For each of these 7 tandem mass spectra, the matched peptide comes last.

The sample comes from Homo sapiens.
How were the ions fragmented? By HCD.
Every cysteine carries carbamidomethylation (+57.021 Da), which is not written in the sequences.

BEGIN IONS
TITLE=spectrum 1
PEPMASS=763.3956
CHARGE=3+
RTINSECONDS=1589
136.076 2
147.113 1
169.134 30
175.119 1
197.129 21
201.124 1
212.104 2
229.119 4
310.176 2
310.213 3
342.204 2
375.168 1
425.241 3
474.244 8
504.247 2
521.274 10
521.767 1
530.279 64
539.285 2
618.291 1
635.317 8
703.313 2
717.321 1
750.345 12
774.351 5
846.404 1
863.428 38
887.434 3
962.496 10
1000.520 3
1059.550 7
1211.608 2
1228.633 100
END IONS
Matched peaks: y1 at 175.119, y4 at 474.244, y6 at 703.313, y7 at 774.351, y8 at 887.434, y9 at 1000.520, y11 at 1228.633, y11-17 at 1211.608, b9-18^2 at 521.767, int(VEI) at 342.204
Rank 1: [Acetyl]-CVGVFKNGRVEIIANDQGNR, 0.90
Share of listed intensity explained: 36%
Neutral mass: 2287.165 Da
Order not shown by the fragments: C1-R9, V10-E11, N15-D16, Q17-N19

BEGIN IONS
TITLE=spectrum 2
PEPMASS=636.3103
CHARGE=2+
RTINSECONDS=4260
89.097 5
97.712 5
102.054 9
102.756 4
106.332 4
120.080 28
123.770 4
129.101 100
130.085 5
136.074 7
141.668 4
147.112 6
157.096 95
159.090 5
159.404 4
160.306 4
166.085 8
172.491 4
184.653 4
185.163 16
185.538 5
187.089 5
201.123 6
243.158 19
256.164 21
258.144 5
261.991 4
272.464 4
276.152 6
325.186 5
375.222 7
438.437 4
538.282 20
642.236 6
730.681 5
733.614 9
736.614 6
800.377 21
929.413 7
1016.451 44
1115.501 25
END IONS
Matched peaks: y1 at 147.112, y2 at 276.152, y3 at 375.222, y4 at 538.282, y6 at 800.377, y7 at 929.413, y8 at 1016.451, b1 at 157.096, b2 at 256.164, y1-17 at 130.085, y2-18 at 258.144, b3-18 at 325.186, a1 at 129.101, immonium E at 102.054, immonium F at 120.080, immonium Y at 136.074
Rank 1: [Carbamyl]-IVSEFDYVEK, 0.99
Share of listed intensity explained: 69%
Neutral mass: 1270.606 Da
Order not shown by the fragments: F5-D6

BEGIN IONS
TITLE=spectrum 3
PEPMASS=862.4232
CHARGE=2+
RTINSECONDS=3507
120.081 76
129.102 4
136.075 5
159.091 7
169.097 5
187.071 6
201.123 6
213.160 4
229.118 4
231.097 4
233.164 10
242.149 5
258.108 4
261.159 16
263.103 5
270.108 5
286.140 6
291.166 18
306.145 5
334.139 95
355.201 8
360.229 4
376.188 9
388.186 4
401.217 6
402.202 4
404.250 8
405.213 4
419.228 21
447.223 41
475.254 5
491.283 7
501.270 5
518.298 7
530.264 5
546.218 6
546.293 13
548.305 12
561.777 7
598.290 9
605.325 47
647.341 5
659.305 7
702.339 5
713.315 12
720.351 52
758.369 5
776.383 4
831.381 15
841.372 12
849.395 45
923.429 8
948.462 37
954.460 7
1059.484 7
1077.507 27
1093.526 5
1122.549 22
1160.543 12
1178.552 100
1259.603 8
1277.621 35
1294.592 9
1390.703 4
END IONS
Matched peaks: y3 at 291.166, y4 at 404.250, y5 at 491.283, y6 at 548.305, y7 at 605.325, y8 at 720.351, y9 at 849.395, y10 at 948.462, y11 at 1077.507, y12 at 1178.552, y13 at 1277.621, y14 at 1390.703, b2 at 187.071, b3 at 334.139, b4 at 447.223, b5 at 546.293, b6 at 647.341, b7 at 776.383, y1-18 at 129.102, y8-18 at 702.339, y9-18 at 831.381, y12-18 at 1160.543, y13-18 at 1259.603, b7-18 at 758.369, a3 at 306.145, a4 at 419.228, a5 at 518.298, int(VT) at 201.123, int(LV) at 213.160, int(EV) at 229.118, int(TE) at 231.097, int(FL-28) at 233.164, int(FL) at 261.159, int(DF) at 263.103, int(FLV) at 360.229, int(DFL) at 376.188, int(DFLV) at 475.254, immonium F at 120.081
Rank 1: ADFLVTEVEN[Deamidated]GGSLGSK, 0.99
Share of listed intensity explained: 81%
Neutral mass: 1722.832 Da
Order not shown by the fragments: A1-D2, G15-K17

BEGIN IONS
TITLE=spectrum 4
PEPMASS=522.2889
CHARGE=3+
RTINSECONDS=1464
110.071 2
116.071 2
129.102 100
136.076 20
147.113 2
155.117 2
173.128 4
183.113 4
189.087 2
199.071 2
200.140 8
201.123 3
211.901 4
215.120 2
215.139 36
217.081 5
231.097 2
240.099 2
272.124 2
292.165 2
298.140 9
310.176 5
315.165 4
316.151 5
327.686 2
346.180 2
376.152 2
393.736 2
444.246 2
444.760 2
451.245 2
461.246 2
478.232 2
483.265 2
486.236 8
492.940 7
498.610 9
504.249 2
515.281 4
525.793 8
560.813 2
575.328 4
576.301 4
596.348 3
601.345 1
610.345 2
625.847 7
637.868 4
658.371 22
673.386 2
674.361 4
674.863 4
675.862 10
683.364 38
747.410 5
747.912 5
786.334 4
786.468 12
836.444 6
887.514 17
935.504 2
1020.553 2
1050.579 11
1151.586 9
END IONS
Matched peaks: y2 at 215.139, y3 at 346.180, y5 at 601.345, y6 at 658.371, y7 at 786.468, y7^2 at 393.736, y8 at 887.514, y9 at 1050.579, y9^2 at 525.793, y10^2 at 575.328, y11^2 at 625.847, y12^2 at 683.364, y13^2 at 747.410, y13^3 at 498.610, b2 at 200.140, b3 at 315.165, b5 at 515.281, b10^2 at 560.813, b11^2 at 610.345, b12^2 at 675.862, y12-18^2 at 674.361, b2-17 at 183.113, b3-17 at 298.140, int(TV-28) at 173.128, int(DT-28) at 189.087, int(DT-18) at 199.071, int(TV) at 201.123, int(DT) at 217.081, int(DTV) at 316.151, int(KDTV) at 444.246, immonium Y at 136.076, y12-18^2 iso1 at 674.863, y13^2 iso1 at 747.912
Rank 1: AKDTVYTKGRVMPV, 0.99
Share of listed intensity explained: 59%
Neutral mass: 1563.845 Da
Order not shown by the fragments: P13-V14

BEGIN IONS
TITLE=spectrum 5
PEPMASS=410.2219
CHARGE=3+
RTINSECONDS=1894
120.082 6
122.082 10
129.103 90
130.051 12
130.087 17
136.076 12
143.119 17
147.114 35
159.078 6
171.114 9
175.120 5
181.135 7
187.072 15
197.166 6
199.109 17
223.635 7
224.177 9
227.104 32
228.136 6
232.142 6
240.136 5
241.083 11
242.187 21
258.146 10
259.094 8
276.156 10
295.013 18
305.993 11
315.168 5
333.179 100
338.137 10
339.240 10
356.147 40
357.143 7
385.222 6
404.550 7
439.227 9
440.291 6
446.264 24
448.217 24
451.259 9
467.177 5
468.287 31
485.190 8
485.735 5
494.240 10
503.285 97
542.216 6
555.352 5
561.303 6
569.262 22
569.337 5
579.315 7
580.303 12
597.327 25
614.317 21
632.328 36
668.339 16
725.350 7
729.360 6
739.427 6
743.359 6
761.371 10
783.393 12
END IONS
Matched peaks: y1 at 147.114, y2 at 276.156, y3 at 333.179, y4 at 446.264, y4^2 at 223.635, y5 at 503.285, y6 at 632.328, y7 at 761.371, y9^2 at 494.240, b2 at 242.187, b3 at 339.240, b4 at 468.287, b5 at 597.327, b7 at 783.393, y1-18 at 129.103, y1-17 at 130.087, y2-18 at 258.146, y3-18 at 315.168, y6-18 at 614.317, y7-18 at 743.359, b2-18 at 224.177, b4-17 at 451.259, b5-18 at 579.315, b5-17 at 580.303, a4 at 440.291, precursor-17^3 at 404.550, int(GL-28) at 143.119, int(EG-28) at 159.078, int(GL) at 171.114, int(EG) at 187.072, int(PE-28) at 199.109, int(PE) at 227.104, int(GLG) at 228.136, int(EE-18) at 241.083, int(EE) at 259.094, int(PEE-18) at 338.137, int(PEE) at 356.147, int(PEEE) at 485.190, int(PEEEG) at 542.216
Rank 1: KLPEEEGLGEK, 0.99
Share of listed intensity explained: 78%
Neutral mass: 1227.644 Da
Order not shown by the fragments: K1-L2

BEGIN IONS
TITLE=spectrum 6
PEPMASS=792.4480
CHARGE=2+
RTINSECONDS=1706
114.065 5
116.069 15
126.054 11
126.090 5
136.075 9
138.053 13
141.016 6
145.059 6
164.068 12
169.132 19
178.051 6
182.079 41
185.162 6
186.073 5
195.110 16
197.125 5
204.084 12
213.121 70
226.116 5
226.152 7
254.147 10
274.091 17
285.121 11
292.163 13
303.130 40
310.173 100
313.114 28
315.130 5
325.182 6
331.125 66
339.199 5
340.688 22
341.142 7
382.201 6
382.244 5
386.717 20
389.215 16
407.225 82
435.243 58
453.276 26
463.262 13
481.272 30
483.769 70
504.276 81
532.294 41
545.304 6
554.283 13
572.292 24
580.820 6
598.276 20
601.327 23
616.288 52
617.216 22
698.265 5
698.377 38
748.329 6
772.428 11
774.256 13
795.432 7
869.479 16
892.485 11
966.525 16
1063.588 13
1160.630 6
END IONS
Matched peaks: y1 at 116.069, y2 at 213.121, y3 at 310.173, y4 at 407.225, y5 at 504.276, y6 at 601.327, y7 at 698.377, y8 at 795.432, y9 at 892.485, y2-18 at 195.110, y3-18 at 292.163, y4-18 at 389.215, b9-17 at 966.525, b11-17 at 1160.630
Rank 1: [Acetyl]-PLLQTPPPPPPPPPP, 0.99
Share of listed intensity explained: 36%
Neutral mass: 1582.881 Da
Order not shown by the fragments: P1-P6

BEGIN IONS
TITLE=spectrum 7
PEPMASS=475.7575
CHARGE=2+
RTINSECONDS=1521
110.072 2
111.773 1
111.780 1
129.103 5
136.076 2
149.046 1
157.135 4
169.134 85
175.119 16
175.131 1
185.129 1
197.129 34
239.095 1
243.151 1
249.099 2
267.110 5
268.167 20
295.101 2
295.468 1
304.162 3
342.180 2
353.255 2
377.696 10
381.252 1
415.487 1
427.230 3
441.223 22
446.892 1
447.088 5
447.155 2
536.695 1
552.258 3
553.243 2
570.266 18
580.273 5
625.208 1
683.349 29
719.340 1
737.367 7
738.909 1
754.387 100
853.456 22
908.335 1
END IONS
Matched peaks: y1 at 175.119, y2 at 304.162, y3 at 441.223, y4 at 570.266, y5 at 683.349, y5^2 at 342.180, y6 at 754.387, y6^2 at 377.696, y7 at 853.456, y7^2 at 427.230, b2 at 197.129, b3 at 268.167, b4 at 381.252, y4-18 at 552.258, y4-17 at 553.243, y6-17 at 737.367, a2 at 169.134, a4 at 353.255, int(AL-28) at 157.135, int(AL) at 185.129, int(EH-18) at 249.099, int(EH) at 267.110, immonium H at 110.072
Rank 1: PVALEHER, 0.99
Share of listed intensity explained: 91%
Neutral mass: 949.500 Da
Order not shown by the fragments: none